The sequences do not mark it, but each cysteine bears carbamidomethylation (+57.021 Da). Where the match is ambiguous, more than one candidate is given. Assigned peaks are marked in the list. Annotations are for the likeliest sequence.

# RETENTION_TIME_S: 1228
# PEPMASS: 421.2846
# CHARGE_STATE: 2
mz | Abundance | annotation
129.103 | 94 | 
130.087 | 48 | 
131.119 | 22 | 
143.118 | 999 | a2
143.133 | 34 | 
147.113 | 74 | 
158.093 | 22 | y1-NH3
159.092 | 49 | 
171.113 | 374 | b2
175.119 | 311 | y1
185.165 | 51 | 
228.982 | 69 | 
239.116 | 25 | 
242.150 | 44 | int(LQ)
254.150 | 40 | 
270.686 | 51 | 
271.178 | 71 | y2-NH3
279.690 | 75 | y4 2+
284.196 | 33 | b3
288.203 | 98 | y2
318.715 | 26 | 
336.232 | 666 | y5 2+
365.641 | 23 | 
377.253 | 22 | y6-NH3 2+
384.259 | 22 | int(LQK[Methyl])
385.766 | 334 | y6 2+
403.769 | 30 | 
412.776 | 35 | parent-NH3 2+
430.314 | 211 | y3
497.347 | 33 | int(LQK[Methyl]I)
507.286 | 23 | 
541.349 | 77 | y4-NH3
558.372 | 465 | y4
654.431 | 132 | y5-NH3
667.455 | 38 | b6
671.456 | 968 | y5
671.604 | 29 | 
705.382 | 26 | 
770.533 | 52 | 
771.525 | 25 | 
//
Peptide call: AVLQK[Methyl]IR (0.90)
Modified residues: methylation on K5
Calculated mass: 840.5545 Da
Matched intensity: 86%
Bonds covered: 6 of 6
Measured neutral mass: 840.555 Da

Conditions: Sample details: organism: Metallosphaera javensis; material: whole cells; treatment: none (host monoculture). The digesting enzyme was trypsin. The fragmentation method was HCD, and the measurements were made on Orbitrap Exploris 480.